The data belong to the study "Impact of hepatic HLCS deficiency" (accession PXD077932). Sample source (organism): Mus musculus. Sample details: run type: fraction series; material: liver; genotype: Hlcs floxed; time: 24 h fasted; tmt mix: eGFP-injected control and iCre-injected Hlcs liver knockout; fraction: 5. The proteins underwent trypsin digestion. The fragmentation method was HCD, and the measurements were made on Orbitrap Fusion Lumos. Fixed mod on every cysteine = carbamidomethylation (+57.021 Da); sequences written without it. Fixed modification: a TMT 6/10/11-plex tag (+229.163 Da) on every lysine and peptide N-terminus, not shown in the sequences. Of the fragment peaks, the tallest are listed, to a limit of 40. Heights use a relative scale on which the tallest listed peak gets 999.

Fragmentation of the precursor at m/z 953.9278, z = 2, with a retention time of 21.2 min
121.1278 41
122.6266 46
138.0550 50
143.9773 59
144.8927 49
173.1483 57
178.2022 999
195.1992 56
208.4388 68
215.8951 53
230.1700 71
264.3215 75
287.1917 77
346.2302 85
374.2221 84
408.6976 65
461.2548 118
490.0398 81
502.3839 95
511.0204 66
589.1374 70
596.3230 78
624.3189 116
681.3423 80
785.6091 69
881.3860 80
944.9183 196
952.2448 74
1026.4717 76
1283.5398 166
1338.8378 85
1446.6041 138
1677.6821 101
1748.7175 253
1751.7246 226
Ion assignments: 230.1700 tag ion | 287.1917 b1 | 346.2302 a2 | 374.2221 b2 | 461.2548 b3 | 596.3230 a4 | 624.3189 b4 | 681.3423 b5 | 881.3860 y11 | 944.9183 precursor-H2O++ | 1026.4717 b10 | 1283.5398 y17 | 1446.6041 y18
Shortlist:
1. GSSYGSGGGSYGSGGGGGGGR: 90%
Precursor error: +0.3 ppm
Explained intensity: 33%
Bond coverage: 6 of 20
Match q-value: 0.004
From protein: Keratin, type II cytoskeletal 1 (KRT1, P04264)
Location: 529-549
Species: Homo sapiens
Neutral mass: 1905.841 Da